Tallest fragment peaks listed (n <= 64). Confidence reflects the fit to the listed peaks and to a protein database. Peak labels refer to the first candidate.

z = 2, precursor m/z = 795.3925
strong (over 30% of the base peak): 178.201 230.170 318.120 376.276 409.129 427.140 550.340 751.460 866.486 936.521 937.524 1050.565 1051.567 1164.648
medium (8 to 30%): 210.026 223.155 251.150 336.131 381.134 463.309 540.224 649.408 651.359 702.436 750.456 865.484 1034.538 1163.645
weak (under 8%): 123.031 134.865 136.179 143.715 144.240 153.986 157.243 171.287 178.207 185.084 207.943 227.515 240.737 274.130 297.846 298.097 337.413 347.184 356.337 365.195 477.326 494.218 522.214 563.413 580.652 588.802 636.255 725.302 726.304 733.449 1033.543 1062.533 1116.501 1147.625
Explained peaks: y1 +K[TMT6plex] (376.276) | y2 +S (463.309) | y3 +S (550.340) | y4 +V (649.408) | y5 +T (750.456) | y6 +D (865.484) | y7 +A (936.521) | y8 +N (1050.565) | y9 +L (1163.645) | b3 +EC[Carbamidomethyl]H (427.140) | b4 +L (540.224) | b6 +NA (725.302) | y8-NH3 (1033.543) | b3-H2O (409.129) | b4-H2O (522.214) | b5-H2O (636.255) | HLN internal (365.195) | intact tag (230.170) | y7 isotope (937.524)
Interpretation: EC[Carbamidomethyl]HLNADTVSSK[TMT6plex] (99%)
Bond coverage: 9 of 11; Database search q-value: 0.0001

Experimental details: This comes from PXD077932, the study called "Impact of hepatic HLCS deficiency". Sample source (organism): Mus musculus. Recorded for this sample: run type: fraction series; material: liver; genotype: Hlcs floxed; time: 24 h fasted; tmt mix: eGFP-injected control and iCre-injected Hlcs liver knockout; fraction: 4. Protein cleavage by trypsin. The measurements used Orbitrap Fusion Lumos as the mass spectrometer and HCD for fragmentation.